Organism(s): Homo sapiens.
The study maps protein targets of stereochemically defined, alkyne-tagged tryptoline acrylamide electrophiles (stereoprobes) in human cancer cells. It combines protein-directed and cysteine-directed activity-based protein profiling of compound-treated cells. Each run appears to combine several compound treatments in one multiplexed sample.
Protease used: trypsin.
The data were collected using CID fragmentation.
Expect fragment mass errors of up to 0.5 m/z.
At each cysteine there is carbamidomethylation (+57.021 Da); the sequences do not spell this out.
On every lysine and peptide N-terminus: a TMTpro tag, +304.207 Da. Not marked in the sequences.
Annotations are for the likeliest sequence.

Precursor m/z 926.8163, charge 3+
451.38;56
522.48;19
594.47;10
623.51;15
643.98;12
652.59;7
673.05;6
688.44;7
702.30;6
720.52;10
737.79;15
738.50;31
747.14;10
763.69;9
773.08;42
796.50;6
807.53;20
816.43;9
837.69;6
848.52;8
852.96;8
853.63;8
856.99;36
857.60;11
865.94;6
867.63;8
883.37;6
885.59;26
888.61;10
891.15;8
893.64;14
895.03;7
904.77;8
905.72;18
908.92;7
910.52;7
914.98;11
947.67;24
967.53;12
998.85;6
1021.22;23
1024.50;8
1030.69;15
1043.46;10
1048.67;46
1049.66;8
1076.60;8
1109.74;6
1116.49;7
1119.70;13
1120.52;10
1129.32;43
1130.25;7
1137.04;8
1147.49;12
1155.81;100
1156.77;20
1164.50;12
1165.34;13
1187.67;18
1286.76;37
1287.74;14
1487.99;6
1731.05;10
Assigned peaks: 1155.81 b(19)-H2O++, 451.38 y(1)+, 1048.67 y(6)+, 1129.32 b(18)++, 773.08 b(12)++, 1286.76 b(9)+, 856.99 b(14)-H2O++, 738.50 y(4)+, 885.59 y(5)+, 947.67 b(15)++, 1021.22 b(16)++, 807.53 b(13)-H2O++, 522.48 y(2)+, 1187.67 b(8)+, 1030.69 y(6)-H2O+, 623.51 y(3)+, 1287.74 b(9)+ M+1, 967.53 b(6)+, 1164.50 b(19)++, 643.98 b(9)++, 720.52 y(4)-H2O+, 1731.05 b(14)+, 747.14 y(11)++, 594.47 b(8)++, 816.43 b(13)++, 1049.66 y(6)+ M+1, 867.63 y(5)-H2O+, 1024.50 b(7)+, 796.50 y(12)++, 1487.99 b(11)+, 865.94 b(14)++
Best hit: IVDN[Deamidated]GYGYVSNGSVYFDTAK
Match confidence: 0.90
Competing matches: none close
Formula: C114[13C]14H190N24[15N]4O40 | Monoisotopic mass: 2777.4045 Da | Share of listed intensity explained: 69% | Bonds covered: 13 of 19 | Source protein: Cysteine--tRNA ligase, cytoplasmic (CARS1, P49589) | Precursor neutral mass: 2777.427 Da